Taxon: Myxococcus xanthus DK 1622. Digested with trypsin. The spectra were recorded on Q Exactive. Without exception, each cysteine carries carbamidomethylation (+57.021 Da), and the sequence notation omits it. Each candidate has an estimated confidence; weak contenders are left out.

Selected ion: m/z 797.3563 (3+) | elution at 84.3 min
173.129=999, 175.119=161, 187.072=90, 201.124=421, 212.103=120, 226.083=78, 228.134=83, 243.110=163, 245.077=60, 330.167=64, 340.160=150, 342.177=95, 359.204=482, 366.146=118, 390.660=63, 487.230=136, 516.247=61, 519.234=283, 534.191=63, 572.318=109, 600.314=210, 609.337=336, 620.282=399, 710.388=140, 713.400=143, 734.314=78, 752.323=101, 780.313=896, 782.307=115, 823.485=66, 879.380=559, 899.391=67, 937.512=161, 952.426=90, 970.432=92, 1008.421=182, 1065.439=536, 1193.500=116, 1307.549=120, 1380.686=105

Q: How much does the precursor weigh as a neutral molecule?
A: Result 2389.047 Da; calc: (m/z − 1.00728) × 3.

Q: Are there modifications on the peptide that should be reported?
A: The answer is yes: oxidation on M7.

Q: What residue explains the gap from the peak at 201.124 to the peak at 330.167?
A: Measured gap 129.043 versus residue mass 129.043: a match to glutamate (E).

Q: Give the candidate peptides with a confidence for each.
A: SLEGFAM[Oxidation]FALNQGEVCTCPSR [0.99]

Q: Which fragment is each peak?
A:
173.129: a2
175.119: y1
187.072: int EG
201.124: b2
228.134: int LN
243.110: int NQ
330.167: b3
342.177: y3-NH3
359.204: y3
366.146: int FAM[Oxidation]
390.660: y6++
516.247: b5-H2O
519.234: y4
620.282: y5
734.314: b7-H2O
752.323: b7
780.313: y6
879.380: y7
899.391: b8
952.426: b9-H2O
970.432: b9
1008.421: y8
1065.439: y9
1193.500: y10
1307.549: y11

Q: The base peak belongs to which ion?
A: m/z 173.129 is assigned as a2, that is, the first 2 residues (SL), charge 1+, minus CO.

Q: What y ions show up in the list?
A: y1, y3, y4, y5, y6, y7, y8, y9, y10 and y11.